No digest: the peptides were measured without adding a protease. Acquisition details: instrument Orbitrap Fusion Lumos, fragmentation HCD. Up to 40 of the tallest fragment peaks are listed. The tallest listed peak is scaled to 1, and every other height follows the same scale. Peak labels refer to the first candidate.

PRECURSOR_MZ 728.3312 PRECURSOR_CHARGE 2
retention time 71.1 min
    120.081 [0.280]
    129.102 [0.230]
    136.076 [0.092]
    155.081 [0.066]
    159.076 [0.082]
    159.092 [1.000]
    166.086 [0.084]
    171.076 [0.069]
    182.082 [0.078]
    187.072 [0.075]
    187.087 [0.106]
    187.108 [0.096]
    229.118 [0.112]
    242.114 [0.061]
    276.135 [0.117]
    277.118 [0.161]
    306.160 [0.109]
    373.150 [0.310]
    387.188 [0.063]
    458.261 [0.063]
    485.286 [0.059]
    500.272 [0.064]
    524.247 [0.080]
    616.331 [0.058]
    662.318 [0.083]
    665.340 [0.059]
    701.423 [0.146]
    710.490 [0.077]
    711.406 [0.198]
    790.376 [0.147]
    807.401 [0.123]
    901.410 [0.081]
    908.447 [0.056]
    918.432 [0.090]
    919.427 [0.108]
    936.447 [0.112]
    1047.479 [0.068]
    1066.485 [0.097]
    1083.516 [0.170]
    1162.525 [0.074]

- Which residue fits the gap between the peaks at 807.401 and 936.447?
  The match is glutamate (E): gap 129.046, residue mass 129.043.

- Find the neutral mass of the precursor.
  That works out to 1454.648 Da: (m/z − 1.00728) × 2.

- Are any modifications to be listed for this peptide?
  No, none.

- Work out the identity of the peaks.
  166.086 = y_1 +F; 807.401 = y_6; 936.447 = y_7 +E; 1083.516 = y_8 +F; 187.072 = b_2 +DA; 373.150 = b_3 +W; 1162.525 = b_9; 276.135 = y_2-H2O; 277.118 = y_2-NH3; 790.376 = y_6-NH3; 918.432 = y_7-H2O; 919.427 = y_7-NH3; 1066.485 = y_8-NH3; 159.076 = a_2; 387.188 = EEK internal; 120.081 = imm. F; 159.092 = imm. W

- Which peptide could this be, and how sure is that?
  1. DAWFEEKQQQF (prob. 99%)

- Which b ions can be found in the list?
  b2, b3 and b9.

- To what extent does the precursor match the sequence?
  Theoretical m/z 728.3306; mass error +0.8 ppm.

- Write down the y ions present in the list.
  y1, y6, y7 and y8.